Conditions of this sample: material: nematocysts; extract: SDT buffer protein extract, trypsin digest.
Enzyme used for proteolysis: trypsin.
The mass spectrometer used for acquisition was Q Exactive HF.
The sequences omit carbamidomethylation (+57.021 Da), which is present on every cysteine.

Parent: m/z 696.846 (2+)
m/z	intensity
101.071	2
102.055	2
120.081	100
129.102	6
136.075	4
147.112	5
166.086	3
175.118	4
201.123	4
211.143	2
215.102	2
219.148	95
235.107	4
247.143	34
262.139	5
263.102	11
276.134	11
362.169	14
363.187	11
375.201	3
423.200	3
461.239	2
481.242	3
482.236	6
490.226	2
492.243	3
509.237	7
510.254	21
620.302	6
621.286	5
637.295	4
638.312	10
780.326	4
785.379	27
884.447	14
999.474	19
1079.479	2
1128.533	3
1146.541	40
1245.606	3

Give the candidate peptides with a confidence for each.
  FVFDVFQFTDK (high)

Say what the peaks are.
{"147.112": "y(1) +K", "262.139": "y(2) +D", "363.187": "y(3) +T", "510.254": "y(4) +F", "638.312": "y(5) +Q", "785.379": "y(6) +F", "884.447": "y(7) +V", "999.474": "y(8) +D", "1146.541": "y(9) +F", "1245.606": "y(10) +V", "247.143": "b(2) +FV", "509.237": "b(4) +FD", "129.102": "y(1)-H2O", "492.243": "y(4)-H2O", "620.302": "y(5)-H2O", "621.286": "y(5)-NH3", "1128.533": "y(9)-H2O", "219.148": "a(2)", "481.242": "a(4)", "215.102": "internal DV", "235.107": "internal FD-CO", "263.102": "internal FD", "276.134": "internal FQ", "362.169": "internal VFD", "375.201": "internal VFQ", "423.200": "internal FQF", "461.239": "internal VFDV", "490.226": "internal DVFQ", "101.071": "immonium Q", "120.081": "immonium F"}

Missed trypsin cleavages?
Count: 0.

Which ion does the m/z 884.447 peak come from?
The ion y(7) gives the peak at m/z 884.447; it corresponds to the last 7 residues (VFQFTDK), charge 1+.